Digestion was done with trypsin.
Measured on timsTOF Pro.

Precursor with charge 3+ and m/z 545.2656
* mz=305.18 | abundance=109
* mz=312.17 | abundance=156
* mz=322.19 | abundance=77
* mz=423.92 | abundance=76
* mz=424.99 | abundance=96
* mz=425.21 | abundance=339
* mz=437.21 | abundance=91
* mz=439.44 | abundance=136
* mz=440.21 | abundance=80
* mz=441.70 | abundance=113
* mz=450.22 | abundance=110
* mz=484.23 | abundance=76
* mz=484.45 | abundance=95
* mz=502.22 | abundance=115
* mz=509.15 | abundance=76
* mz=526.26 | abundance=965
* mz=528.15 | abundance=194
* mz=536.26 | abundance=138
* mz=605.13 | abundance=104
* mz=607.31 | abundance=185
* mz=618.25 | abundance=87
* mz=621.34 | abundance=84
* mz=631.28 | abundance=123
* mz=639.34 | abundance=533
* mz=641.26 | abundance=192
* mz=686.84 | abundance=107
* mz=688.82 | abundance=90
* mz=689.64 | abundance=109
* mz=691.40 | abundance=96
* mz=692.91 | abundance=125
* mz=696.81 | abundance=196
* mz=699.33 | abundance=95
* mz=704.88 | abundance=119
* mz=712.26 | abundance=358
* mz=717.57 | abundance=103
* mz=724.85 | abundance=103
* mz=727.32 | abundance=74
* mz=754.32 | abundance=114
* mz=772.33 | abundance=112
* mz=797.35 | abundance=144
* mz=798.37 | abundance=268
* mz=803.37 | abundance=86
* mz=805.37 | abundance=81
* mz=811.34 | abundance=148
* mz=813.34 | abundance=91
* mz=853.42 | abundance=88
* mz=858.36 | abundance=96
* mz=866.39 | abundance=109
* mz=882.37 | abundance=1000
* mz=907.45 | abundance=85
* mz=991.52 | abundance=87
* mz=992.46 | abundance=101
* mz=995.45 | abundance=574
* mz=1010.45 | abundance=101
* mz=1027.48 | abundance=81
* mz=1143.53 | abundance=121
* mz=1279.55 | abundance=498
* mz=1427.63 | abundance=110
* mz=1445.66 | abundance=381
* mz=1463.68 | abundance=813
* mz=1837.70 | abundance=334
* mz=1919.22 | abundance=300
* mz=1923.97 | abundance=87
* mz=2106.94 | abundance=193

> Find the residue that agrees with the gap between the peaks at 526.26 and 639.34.
Delta = 113.08; match: leucine or isoleucine (L/I) (residue mass 113.08).

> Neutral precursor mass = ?
M = (m/z − 1.00728) × 3 = 1632.775 Da.

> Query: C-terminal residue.
Arginine, symbol R.

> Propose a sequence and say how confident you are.
AVALHDC(+57.02)DILTYSR
Reliability: 99%
Other candidates: none

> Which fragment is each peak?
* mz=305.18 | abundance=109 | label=unknown
* mz=312.17 | abundance=156 | label=unknown
* mz=322.19 | abundance=77 | label=unknown
* mz=423.92 | abundance=76 | label=unknown
* mz=424.99 | abundance=96 | label=unknown
* mz=425.21 | abundance=339 | label=y3
* mz=437.21 | abundance=91 | label=internal ALHD
* mz=439.44 | abundance=136 | label=unknown
* mz=440.21 | abundance=80 | label=unknown
* mz=441.70 | abundance=113 | label=b8 2+
* mz=450.22 | abundance=110 | label=unknown
* mz=484.23 | abundance=76 | label=unknown
* mz=484.45 | abundance=95 | label=unknown
* mz=502.22 | abundance=115 | label=unknown
* mz=509.15 | abundance=76 | label=unknown
* mz=526.26 | abundance=965 | label=y4
* mz=528.15 | abundance=194 | label=unknown
* mz=536.26 | abundance=138 | label=unknown
* mz=605.13 | abundance=104 | label=unknown
* mz=607.31 | abundance=185 | label=b6
* mz=618.25 | abundance=87 | label=unknown
* mz=621.34 | abundance=84 | label=y5-H2O
* mz=631.28 | abundance=123 | label=y10-H2O 2+
* mz=639.34 | abundance=533 | label=y5
* mz=641.26 | abundance=192 | label=unknown
* mz=686.84 | abundance=107 | label=b12 2+
* mz=688.82 | abundance=90 | label=unknown
* mz=689.64 | abundance=109 | label=unknown
* mz=691.40 | abundance=96 | label=unknown
* mz=692.91 | abundance=125 | label=unknown
* mz=696.81 | abundance=196 | label=unknown
* mz=699.33 | abundance=95 | label=unknown
* mz=704.88 | abundance=119 | label=unknown
* mz=712.26 | abundance=358 | label=unknown
* mz=717.57 | abundance=103 | label=unknown
* mz=724.85 | abundance=103 | label=unknown
* mz=727.32 | abundance=74 | label=unknown
* mz=754.32 | abundance=114 | label=unknown
* mz=772.33 | abundance=112 | label=unknown
* mz=797.35 | abundance=144 | label=unknown
* mz=798.37 | abundance=268 | label=unknown
* mz=803.37 | abundance=86 | label=unknown
* mz=805.37 | abundance=81 | label=unknown
* mz=811.34 | abundance=148 | label=unknown
* mz=813.34 | abundance=91 | label=unknown
* mz=853.42 | abundance=88 | label=unknown
* mz=858.36 | abundance=96 | label=unknown
* mz=866.39 | abundance=109 | label=unknown
* mz=882.37 | abundance=1000 | label=b8
* mz=907.45 | abundance=85 | label=unknown
* mz=991.52 | abundance=87 | label=unknown
* mz=992.46 | abundance=101 | label=unknown
* mz=995.45 | abundance=574 | label=b9
* mz=1010.45 | abundance=101 | label=y8-NH3
* mz=1027.48 | abundance=81 | label=y8
* mz=1143.53 | abundance=121 | label=unknown
* mz=1279.55 | abundance=498 | label=y10
* mz=1427.63 | abundance=110 | label=unknown
* mz=1445.66 | abundance=381 | label=y12-H2O
* mz=1463.68 | abundance=813 | label=y12
* mz=1837.70 | abundance=334 | label=unknown
* mz=1919.22 | abundance=300 | label=unknown
* mz=1923.97 | abundance=87 | label=unknown
* mz=2106.94 | abundance=193 | label=unknown

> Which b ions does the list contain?
b6, b8, b9 and b12.

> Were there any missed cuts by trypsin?
Zero.

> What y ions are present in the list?
y3, y4, y5, y8, y10 and y12.

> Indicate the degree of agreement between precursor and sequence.
From the calculated m/z, 545.2716, an error of -11.0 ppm follows.